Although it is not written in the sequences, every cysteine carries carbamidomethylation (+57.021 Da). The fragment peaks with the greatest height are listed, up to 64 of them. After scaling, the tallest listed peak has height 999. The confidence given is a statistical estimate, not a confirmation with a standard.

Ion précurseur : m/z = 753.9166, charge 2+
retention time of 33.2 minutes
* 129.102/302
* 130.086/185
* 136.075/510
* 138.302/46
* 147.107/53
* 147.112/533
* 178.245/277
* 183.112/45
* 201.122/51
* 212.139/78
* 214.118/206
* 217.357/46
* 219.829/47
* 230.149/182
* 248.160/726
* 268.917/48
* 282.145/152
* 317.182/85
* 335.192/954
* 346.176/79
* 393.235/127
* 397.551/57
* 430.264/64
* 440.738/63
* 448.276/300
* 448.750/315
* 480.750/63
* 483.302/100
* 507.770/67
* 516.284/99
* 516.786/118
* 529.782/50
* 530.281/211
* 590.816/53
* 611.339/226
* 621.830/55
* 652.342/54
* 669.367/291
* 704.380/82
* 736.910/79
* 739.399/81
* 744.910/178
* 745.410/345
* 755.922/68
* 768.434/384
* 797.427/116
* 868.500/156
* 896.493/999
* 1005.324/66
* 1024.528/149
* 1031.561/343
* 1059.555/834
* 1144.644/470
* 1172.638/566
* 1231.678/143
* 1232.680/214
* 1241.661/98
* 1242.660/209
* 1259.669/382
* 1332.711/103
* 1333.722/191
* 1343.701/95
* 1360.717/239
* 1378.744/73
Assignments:
m/z 147.112: y1
m/z 248.160: y2
m/z 335.192: y3
m/z 448.276: y4
m/z 611.339: y5
m/z 739.399: y6
m/z 1024.528: y9
m/z 590.816: y10++
m/z 704.380: y12++
m/z 214.118: b2
m/z 483.302: b4
m/z 669.367: b6
m/z 768.434: b7
m/z 896.493: b8
m/z 448.750: b8++
m/z 1059.555: b9
m/z 530.281: b9++
m/z 1172.638: b10
m/z 1259.669: b11
m/z 1360.717: b12
m/z 129.102: y1-H2O
m/z 130.086: y1-NH3
m/z 230.149: y2-H2O
m/z 317.182: y3-H2O
m/z 430.264: y4-H2O
m/z 652.342: b6-NH3
m/z 1241.661: b11-H2O
m/z 621.830: b11-NH3++
m/z 1343.701: b12-NH3
m/z 868.500: a8
m/z 1031.561: a9
m/z 1144.644: a10
m/z 1231.678: a11
m/z 744.910: prec-H2O++
m/z 183.112: int(LS-H2O)
m/z 201.122: int(LS)
m/z 136.075: imm Y
m/z 1232.680: a11 13C
Assignment: VNLRGEVQYLSTK - high, 99%
Modified residues: none
Chemical formula: C66H111N19O21
Calculated mass: 1505.8202 Da
Precursor mass error: -1.0 ppm
Measured neutral mass: 1505.819 Da

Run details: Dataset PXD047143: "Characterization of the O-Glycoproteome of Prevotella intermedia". Species sampled: Prevotella intermedia ATCC 25611 = DSM 20706. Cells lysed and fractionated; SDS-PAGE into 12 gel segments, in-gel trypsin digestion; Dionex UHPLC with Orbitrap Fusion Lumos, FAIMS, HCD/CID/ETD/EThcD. Experimental condition: strain: ATCC 25611. Protein digestion was performed with trypsin. The instrument in this experiment was Orbitrap Fusion Lumos.